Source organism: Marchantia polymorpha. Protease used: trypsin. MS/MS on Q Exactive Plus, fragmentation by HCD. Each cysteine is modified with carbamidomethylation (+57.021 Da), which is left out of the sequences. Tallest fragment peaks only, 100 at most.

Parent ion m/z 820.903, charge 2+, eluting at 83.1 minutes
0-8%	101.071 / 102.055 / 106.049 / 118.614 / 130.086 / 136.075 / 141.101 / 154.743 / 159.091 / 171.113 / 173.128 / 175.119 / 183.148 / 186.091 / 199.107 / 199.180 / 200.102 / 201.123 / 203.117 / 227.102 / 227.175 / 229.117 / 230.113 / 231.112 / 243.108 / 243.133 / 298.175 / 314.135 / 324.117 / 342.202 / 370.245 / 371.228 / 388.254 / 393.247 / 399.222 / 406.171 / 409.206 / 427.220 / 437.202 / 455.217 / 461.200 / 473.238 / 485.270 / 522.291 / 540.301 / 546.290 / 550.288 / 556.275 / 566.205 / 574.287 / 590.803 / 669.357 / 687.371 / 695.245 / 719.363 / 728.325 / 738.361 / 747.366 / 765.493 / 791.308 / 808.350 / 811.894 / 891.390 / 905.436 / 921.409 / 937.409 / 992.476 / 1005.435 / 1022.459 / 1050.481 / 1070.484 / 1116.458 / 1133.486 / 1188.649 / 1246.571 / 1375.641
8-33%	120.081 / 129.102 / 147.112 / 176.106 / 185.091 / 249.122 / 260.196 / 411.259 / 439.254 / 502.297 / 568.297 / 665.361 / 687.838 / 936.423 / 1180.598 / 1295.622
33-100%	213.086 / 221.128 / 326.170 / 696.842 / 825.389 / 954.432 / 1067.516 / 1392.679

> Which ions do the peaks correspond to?
y1 +K (147.112); y2 +L (260.196); y3 +Q (388.254); y4 +N (502.297); y5 +Y (665.361); y6 +C (825.389); y7 +E (954.432); y8 +I (1067.516); y9 +L (1180.598); y9²⁺ (590.803); y10 +D (1295.622); y11 +P (1392.679); y11²⁺ (696.842); y12²⁺ +T (747.366); b2 +FT (249.122); b4 +PD (461.200); b5 +L (574.287); b6 +I (687.371); y1-H2O (129.102); y1-NH3 (130.086); y3-H2O (370.245); y3-NH3 (371.228); y4-NH3 (485.270); y7-H2O (936.423); y7-NH3 (937.409); y8-NH3 (1050.481); y11-NH3 (1375.641); y11-H2O²⁺ (687.838); y12-H2O²⁺ (738.361); b2-H2O (231.112); b5-H2O (556.275); b6-H2O (669.357); a2 (221.128); a5 (546.290); precursor-H2O²⁺ (811.894); TP-CO internal (171.113); PD-CO internal (185.091); TP internal (199.107); LI-CO internal (199.180); DL-CO internal (201.123); PD internal (213.086); LI internal (227.175); DL internal (229.117); NQ internal (243.108); IE internal (243.133); TPD internal (314.135); PDL internal (326.170); DLI internal (342.202); YNQ internal (406.171); TPDL internal (427.220); PDLI internal (439.254); PDLIE internal (568.297); PDLIEC internal (728.325); imm. Q (101.071); imm. E (102.055); imm. F (120.081); imm. Y (136.075)

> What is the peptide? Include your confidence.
{"FTPDLIECYNQLK": "confident"}

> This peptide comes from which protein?
protein-disulfide reductase (Mp_3g20240, A0AAF6B2V3), residues 244 to 256; it is shared, with other genes numbering 1.

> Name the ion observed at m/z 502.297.
The identity of the m/z 502.297 peak is y4: the last 4 residues (NQLK), charge 1+.